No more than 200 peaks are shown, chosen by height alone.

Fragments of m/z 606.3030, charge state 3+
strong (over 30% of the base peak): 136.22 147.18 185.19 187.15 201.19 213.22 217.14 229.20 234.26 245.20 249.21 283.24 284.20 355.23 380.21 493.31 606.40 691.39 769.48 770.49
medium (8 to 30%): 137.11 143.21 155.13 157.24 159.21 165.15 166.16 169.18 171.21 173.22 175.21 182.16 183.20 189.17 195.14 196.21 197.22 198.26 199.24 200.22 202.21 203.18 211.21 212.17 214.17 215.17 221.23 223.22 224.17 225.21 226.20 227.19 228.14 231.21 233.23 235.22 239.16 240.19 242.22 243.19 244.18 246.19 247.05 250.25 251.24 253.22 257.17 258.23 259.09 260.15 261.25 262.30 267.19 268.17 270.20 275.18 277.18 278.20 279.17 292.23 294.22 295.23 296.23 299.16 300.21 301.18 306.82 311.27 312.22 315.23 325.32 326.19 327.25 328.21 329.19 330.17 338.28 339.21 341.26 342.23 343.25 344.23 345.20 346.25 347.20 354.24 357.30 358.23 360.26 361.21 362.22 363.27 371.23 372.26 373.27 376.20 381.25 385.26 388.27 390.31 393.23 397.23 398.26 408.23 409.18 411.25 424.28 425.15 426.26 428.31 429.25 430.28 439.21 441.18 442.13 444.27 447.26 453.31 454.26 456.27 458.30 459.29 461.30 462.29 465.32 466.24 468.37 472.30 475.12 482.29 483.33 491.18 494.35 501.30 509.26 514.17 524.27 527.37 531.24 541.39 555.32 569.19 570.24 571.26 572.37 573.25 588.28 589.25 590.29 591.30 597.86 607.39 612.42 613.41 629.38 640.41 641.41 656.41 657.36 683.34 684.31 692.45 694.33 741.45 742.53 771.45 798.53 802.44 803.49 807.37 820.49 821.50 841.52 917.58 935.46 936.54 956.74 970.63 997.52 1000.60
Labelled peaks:
* 147.18 = y1
* 215.17 = a2
* 234.26 = y2
* 347.20 = y3
* 380.21 = b3
* 381.25 = b3 M+1
* 461.30 = y4
* 462.29 = y4 M+1
* 468.37 = y8(2+)
* 493.31 = b4
* 494.35 = b4 M+1
* 590.29 = y5
* 591.30 = y5 M+1
* 640.41 = b5
* 641.41 = b5 M+1
* 691.39 = y6
* 692.45 = y6 M+1
* 769.48 = b6
* 820.49 = y7
* 821.50 = y7 M+1
* 935.46 = y8
* 936.54 = y8 M+1
* 997.52 = b8
Shortlist:
1. LEHIFEIDETENLSK - firm, 99%
Modifications: none | Theoretical neutral mass: 1815.8891 Da | Intensity explained: 18% | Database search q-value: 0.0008 | Protein's organism: Apis mellifera | Measured neutral mass: 1815.887 Da

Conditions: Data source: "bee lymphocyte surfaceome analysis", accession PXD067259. Sampled organism(s): Apis mellifera. Conditions of this sample: material: hemocytes; extract: cell-surface tryptic shaving peptides. enzyme=trypsin. Mass spectrometer Orbitrap Exploris 240, fragmentation HCD. Expect fragment mass errors of up to 0.5 m/z.